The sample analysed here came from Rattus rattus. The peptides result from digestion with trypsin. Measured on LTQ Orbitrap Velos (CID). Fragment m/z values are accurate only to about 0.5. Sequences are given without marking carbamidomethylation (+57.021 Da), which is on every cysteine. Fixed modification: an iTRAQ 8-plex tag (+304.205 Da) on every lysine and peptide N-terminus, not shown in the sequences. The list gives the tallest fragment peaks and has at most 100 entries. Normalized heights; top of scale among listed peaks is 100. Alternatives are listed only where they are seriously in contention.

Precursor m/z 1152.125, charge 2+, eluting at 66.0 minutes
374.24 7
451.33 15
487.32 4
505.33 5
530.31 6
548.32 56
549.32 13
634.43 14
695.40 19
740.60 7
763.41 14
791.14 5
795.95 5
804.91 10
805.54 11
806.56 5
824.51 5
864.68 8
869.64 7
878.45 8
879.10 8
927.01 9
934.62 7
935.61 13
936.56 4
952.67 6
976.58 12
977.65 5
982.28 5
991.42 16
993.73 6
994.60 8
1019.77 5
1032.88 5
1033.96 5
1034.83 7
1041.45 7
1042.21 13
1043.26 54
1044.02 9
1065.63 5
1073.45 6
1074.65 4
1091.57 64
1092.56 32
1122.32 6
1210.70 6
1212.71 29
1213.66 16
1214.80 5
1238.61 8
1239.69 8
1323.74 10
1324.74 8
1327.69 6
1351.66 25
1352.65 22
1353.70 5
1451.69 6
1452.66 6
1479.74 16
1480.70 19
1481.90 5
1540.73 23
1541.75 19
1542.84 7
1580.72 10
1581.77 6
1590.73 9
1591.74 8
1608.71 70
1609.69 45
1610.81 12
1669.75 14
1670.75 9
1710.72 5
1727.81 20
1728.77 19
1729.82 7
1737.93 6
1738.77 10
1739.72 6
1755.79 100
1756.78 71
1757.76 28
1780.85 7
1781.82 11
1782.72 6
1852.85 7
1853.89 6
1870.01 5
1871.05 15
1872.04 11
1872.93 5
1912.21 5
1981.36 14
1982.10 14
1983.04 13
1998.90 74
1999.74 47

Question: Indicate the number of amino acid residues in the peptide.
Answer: 14 residues long.

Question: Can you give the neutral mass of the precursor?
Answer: Result 2302.235 Da; calc: (m/z − 1.00728) × 2.

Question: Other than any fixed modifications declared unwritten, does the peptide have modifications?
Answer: No, nothing to report.

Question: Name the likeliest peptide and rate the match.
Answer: SLEEGRDFIQEFPK
ID confidence: 99%

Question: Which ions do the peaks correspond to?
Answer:
| m/z | ion |
|---|---|
| 451.33 | y1 |
| 487.32 | b2-H2O |
| 505.33 | b2 |
| 530.31 | y2-H2O |
| 548.32 | y2 |
| 549.32 | y2 isotope |
| 634.43 | b3 |
| 695.40 | y3 |
| 763.41 | b4 |
| 804.91 | b11++ |
| 824.51 | y4 |
| 878.45 | b12++ |
| 927.01 | b13++ |
| 934.62 | y5-H2O |
| 952.67 | y5 |
| 976.58 | b6 |
| 977.65 | b6 isotope |
| 1065.63 | y6 |
| 1073.45 | b7-H2O |
| 1091.57 | b7 |
| 1092.56 | b7 isotope |
| 1212.71 | y7 |
| 1213.66 | y7 isotope |
| 1238.61 | b8 |
| 1239.69 | b8 isotope |
| 1327.69 | y8 |
| 1351.66 | b9 |
| 1352.65 | b9 isotope |
| 1451.69 | a10 |
| 1479.74 | b10 |
| 1540.73 | y10 |
| 1541.75 | y10 isotope |
| 1590.73 | b11-H2O |
| 1608.71 | b11 |
| 1609.69 | b11 isotope |
| 1669.75 | y11 |
| 1670.75 | y11 isotope |
| 1727.81 | a12 |
| 1737.93 | b12-H2O |
| 1738.77 | b12-NH3 |
| 1739.72 | b12-NH3 isotope |
| 1755.79 | b12 |
| 1756.78 | b12 isotope |
| 1780.85 | y12-H2O |
| 1781.82 | y12-NH3 |
| 1782.72 | y12-NH3 isotope |
| 1852.85 | b13 |
| 1853.89 | b13 isotope |

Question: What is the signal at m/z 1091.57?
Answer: What appears at m/z 1091.57 is b7, namely the first 7 residues (SLEEGRD), charge 1+.

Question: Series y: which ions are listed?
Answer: y1, y2, y3, y4, y5, y6, y7, y8, y10 and y11.